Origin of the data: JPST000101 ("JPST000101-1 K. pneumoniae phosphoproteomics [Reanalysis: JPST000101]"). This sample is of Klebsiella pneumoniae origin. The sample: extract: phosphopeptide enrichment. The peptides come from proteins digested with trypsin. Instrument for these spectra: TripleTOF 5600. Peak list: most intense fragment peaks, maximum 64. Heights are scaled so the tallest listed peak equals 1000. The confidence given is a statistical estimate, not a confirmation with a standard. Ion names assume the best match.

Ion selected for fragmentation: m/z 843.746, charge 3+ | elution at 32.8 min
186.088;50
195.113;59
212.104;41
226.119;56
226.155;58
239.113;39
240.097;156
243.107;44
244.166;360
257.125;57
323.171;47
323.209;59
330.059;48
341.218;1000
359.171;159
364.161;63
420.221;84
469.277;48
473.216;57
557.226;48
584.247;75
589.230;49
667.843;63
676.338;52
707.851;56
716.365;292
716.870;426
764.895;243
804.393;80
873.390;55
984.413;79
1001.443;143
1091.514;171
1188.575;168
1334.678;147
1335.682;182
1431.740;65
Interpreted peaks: 244.17 (y2+ +PK) | 341.22 (y3+ +P) | 469.28 (y4+ +Q) | 1334.68 (y11+) | 667.84 (y11++) | 1431.74 (y12+ +P) | 716.37 (y12++) | 764.90 (y13++ +P) | 212.10 (b2+ +NP) | 359.17 (b3+ +F) | 473.22 (b4+ +N) | 873.39 (b8+) | 1001.44 (b9+ +Q) | 226.16 (y2-H2O+) | 323.21 (y3-H2O+) | 707.85 (y12-NH3++) | 584.25 (b5-NH3+) | 984.41 (b9-NH3+) | 186.09 (internal GQ) | 195.11 (internal PP) | 226.12 (internal QP) | 243.11 (internal NQ) | 257.13 (internal QQ) | 323.17 (internal QPP) | 420.22 (internal QPPP) | 676.34 (internal PPPQQQ) | 716.87 (y12++ M+1) | 1335.68 (y11+ M+1)
Top hit: NPFNQSGQQPPPQQQQQQQPPK (90%)
PTMs: none; Chemical formula: C108H165N35O36; Calculated mass: 2528.2156 Da; Explained intensity: 83%; Bond coverage: 10 of 21; Source protein: Penicillin-binding protein 1B (mrcB, A0A086I8Y5); Species: Klebsiella pneumoniae